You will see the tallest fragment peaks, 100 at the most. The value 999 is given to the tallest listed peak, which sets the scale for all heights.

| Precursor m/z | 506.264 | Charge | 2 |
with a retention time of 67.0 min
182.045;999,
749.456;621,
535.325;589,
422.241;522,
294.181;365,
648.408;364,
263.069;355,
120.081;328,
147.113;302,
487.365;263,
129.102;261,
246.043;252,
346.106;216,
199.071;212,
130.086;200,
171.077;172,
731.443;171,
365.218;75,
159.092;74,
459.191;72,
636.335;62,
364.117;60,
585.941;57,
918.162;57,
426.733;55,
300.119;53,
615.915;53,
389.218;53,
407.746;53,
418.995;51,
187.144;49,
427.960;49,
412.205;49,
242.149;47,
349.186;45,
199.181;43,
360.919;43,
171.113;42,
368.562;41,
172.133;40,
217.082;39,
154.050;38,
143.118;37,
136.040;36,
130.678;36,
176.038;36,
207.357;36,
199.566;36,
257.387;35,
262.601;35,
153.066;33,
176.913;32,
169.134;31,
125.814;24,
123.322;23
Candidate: DM(+15.99)TLLGAFK (prob. 99%)
Modifications: oxidation on M2
Intensity explained: 62%
Backbone bonds with an ion: 7 of 8
Protein match: Cell division protein FtsZ (ftsZ, A0A2K8U3L6)
Protein positions: 176-184
Organism: Candidatus Thiodictyon
Residues the ladder does not order: D1-M2
Fragment annotation:
- 120.081: imm(F)
- 129.102: y1-H2O
- 130.086: y1-NH3
- 143.118: int. LG-CO
- 147.113: y1
- 171.113: int. LG
- 199.071: b2-CH4SO
- 242.149: int. LGA
- 263.069: b2
- 294.181: y2
- 300.119: b3-CH4SO
- 346.106: b3-H2O
- 364.117: b3
- 365.218: y3
- 389.218: int. LGAF
- 422.241: y4
- 459.191: b4-H2O
- 535.325: y5
- 648.408: y6
- 731.443: y7-H2O
- 749.456: y7

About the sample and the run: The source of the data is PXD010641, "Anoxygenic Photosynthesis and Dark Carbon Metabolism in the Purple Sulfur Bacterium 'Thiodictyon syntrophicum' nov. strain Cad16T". The specimen is from Candidatus Thiodictyon syntrophicum str. Cad16. Cell pellets lysed in sodium deoxycholate, sonicated, digested with iST kit; nanoLC C18 column, Q Exactive DDA, label-free quantification with MaxQuant. Enzymatic digestion was performed using trypsin. Fragmentation was carried out by HCD, with Q Exactive as the instrument.